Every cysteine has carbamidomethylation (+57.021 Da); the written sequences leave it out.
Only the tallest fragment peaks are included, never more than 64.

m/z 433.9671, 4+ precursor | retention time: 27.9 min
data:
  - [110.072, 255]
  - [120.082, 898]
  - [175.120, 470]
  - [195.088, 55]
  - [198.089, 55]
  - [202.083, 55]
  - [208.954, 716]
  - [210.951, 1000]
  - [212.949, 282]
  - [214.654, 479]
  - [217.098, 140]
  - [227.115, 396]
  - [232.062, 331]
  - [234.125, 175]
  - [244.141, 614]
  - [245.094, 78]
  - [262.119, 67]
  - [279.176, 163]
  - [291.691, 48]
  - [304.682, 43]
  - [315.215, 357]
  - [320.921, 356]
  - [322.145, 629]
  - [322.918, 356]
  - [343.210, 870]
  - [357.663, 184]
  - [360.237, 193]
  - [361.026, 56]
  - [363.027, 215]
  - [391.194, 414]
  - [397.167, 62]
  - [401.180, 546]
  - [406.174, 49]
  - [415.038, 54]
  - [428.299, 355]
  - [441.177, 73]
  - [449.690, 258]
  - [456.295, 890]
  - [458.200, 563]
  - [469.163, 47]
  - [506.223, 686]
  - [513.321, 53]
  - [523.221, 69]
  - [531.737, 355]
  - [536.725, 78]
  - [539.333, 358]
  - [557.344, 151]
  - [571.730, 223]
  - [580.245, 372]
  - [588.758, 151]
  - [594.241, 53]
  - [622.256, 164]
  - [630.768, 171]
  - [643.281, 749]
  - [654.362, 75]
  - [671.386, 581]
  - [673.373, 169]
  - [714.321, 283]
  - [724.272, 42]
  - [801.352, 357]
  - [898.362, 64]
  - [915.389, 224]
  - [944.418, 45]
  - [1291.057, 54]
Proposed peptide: SRVITNFNSAHDTDR (confident, 99%)
Elemental formula: C71H113N25O26 | Calculated mass: 1731.8289 Da | Precursor mass error: +6.0 ppm | Species: Homo sapiens | Order not shown by the fragments: S1-R2, T13-D14
Fragment ions: 110.072 (immonium H), 120.082 (immonium F), 175.120 (y(1)), 202.083 (internal-NS), 227.115 (b(2)-NH3), 234.125 (internal-NF-CO), 244.141 (b(2)), 262.119 (internal-NF), 279.176 (b(5)^2), 315.215 (a(3)), 322.145 (y(5)^2), 343.210 (b(3)), 357.663 (y(6)^2), 391.194 (y(3)), 401.180 (y(7)^2), 428.299 (a(4)), 449.690 (y(8)-NH3^2), 456.295 (b(4)), 458.200 (y(8)^2), 506.223 (y(4)), 523.221 (y(9)-NH3^2), 531.737 (y(9)^2), 539.333 (b(5)-H2O), 557.344 (b(5)), 580.245 (y(10)-NH3^2), 588.758 (y(10)^2), 630.768 (y(11)-NH3^2), 643.281 (y(5)), 654.362 (b(6)-NH3), 671.386 (b(6)), 714.321 (y(6)), 801.352 (y(7)), 898.362 (y(8)-NH3), 915.389 (y(8))

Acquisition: Taxonomy: Homo sapiens. Fragmentation by HCD.